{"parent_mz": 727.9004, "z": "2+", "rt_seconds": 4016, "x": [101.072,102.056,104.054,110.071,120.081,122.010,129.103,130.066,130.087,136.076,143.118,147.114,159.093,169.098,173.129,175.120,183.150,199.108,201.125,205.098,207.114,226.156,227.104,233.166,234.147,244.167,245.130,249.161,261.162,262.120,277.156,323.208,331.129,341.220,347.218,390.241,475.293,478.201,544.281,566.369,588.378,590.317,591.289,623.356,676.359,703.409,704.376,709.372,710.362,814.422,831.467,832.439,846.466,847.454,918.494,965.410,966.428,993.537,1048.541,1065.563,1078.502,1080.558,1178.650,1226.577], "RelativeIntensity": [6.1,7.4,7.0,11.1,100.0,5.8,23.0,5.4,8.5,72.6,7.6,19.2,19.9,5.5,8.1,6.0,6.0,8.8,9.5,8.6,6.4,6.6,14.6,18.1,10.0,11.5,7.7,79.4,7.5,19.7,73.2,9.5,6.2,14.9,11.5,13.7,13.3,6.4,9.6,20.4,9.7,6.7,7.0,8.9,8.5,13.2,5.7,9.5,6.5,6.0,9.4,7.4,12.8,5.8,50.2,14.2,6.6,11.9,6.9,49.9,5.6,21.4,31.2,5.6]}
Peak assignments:
m/z 147.114: y(1)
m/z 234.147: y(2)
m/z 475.293: y(4)
m/z 588.378: y(5)
m/z 703.409: y(6)
m/z 831.467: y(7)
m/z 918.494: y(8)
m/z 1065.563: y(9)
m/z 1178.650: y(10)
m/z 277.156: b(2)
m/z 390.241: b(3)
m/z 129.103: y(1)-H2O
m/z 130.087: y(1)-NH3
m/z 1048.541: y(9)-NH3
m/z 249.161: a(2)
m/z 173.129: LS-CO internal
m/z 201.125: LS internal
m/z 233.166: LF-CO internal
m/z 261.162: LF internal
m/z 331.129: SQD internal
m/z 101.072: Q immonium
m/z 120.081: F immonium
m/z 136.076: Y immonium
Peptide call: YLLFSQDIQLSK [confident, 99%]
Modifications: none | Chemical formula: C68H107N15O20 | Theoretical neutral mass: 1453.7817 Da | Error: +3.1 ppm | Cleavages seen: 9 of 11 | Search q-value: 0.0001 | Source protein: Genetic interactor of prohibitins 3, mitochondrial (GEP3, Q08622) | Position in protein: 62-73 | Neutral mass: 1453.786 Da | Order not fixed by the main ion series: Y1-L2, Q9-L10

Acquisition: Sampled organism(s): Saccharomyces cerevisiae. The sample: material: mitochondria; method: Orbitrap Exploris 480, DDA positive mode. The peptides result from digestion with trypsin.